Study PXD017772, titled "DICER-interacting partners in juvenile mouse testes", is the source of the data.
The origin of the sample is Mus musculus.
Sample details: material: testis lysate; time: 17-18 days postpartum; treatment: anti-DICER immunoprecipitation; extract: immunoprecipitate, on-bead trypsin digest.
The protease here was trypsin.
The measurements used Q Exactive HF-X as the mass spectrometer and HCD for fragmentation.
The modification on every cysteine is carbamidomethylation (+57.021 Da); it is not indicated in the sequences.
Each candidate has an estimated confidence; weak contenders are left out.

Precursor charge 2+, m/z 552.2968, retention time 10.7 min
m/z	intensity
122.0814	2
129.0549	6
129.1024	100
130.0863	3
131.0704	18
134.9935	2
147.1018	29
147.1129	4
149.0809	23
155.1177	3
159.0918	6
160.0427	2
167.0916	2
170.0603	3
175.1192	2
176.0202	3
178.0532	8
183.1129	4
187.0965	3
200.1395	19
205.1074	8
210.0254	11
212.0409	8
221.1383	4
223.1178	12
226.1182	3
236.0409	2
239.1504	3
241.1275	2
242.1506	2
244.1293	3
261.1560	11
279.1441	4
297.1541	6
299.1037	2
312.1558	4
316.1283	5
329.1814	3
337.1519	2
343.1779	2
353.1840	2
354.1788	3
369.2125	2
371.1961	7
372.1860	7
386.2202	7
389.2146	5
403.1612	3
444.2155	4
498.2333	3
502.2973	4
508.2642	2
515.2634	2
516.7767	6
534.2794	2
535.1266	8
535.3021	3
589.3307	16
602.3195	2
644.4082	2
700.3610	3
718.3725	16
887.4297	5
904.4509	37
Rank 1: AKWESLQNK - 99%
Molecular formula: C49H78N14O15 | Backbone bonds with an ion: 8 of 8 | Protein match: Endoribonuclease Dicer (Dicer1, Q8R418) | Protein positions: 1022-1030 | Organism: Mus musculus | Precursor neutral mass: 1102.579 Da
Interpreted peaks: {"y1": 147.1129, "y2": 261.1560, "y3": 389.2146, "y4": 502.2973, "y5": 589.3307, "y6": 718.3725, "y7": 904.4509, "y8^2+": 516.7767, "b2": 200.1395, "b3": 386.2202, "b4": 515.2634, "y1-H2O": 129.1024, "y1-NH3": 130.0863, "y2-NH3": 244.1293, "y3-NH3": 372.1860, "y6-H2O": 700.3610, "y7-NH3": 887.4297, "y7-NH3^2+": 444.2155, "y8-NH3^2+": 508.2642, "b2-NH3": 183.1129, "b4-NH3": 498.2333, "internal SLQ": 329.1814, "internal WES": 403.1612, "imm(W)": 159.0918}